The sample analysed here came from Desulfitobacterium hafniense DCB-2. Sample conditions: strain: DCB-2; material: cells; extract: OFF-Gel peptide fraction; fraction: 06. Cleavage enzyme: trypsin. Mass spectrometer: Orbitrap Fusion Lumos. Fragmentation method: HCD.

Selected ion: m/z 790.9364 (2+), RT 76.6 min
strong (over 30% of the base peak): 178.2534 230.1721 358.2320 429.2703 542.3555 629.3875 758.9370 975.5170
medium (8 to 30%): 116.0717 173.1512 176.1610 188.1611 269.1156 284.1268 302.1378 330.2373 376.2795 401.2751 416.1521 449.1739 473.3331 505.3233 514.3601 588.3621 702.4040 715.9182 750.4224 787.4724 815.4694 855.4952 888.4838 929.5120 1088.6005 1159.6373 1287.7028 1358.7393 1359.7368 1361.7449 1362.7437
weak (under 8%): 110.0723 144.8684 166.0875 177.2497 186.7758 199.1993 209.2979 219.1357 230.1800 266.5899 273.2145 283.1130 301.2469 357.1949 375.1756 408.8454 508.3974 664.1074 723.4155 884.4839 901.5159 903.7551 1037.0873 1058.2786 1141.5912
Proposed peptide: (tmt)-QALSWNM(ox)EK(tmt)
Reliability: 99%
Formula: C64[13C]8H115N15[15N]2O20S
Bond coverage: 8 of 8
Taxon: Desulfitobacterium hafniense
Neutral mass: 1579.858 Da
Residues the ladder does not order: none
Fragment ions: [(230.1721, "cleaved tag"), (758.9370, "parent-CH4SO 2+"), (358.2320, "b1"), (429.2703, "b2"), (542.3555, "b3"), (975.5170, "y6-CH4SO"), (629.3875, "b4"), (376.2795, "y1"), (702.4040, "y4-CH4SO"), (330.2373, "a1"), (1159.6373, "y8-CH4SO"), (929.5120, "b6"), (888.4838, "y5-CH4SO"), (401.2751, "a2"), (588.3621, "y3-CH4SO"), (505.3233, "y2"), (787.4724, "a5"), (1088.6005, "y7-CH4SO"), (514.3601, "a3"), (815.4694, "b5"), (901.5159, "a6"), (1141.5912, "b8-CH4SO")]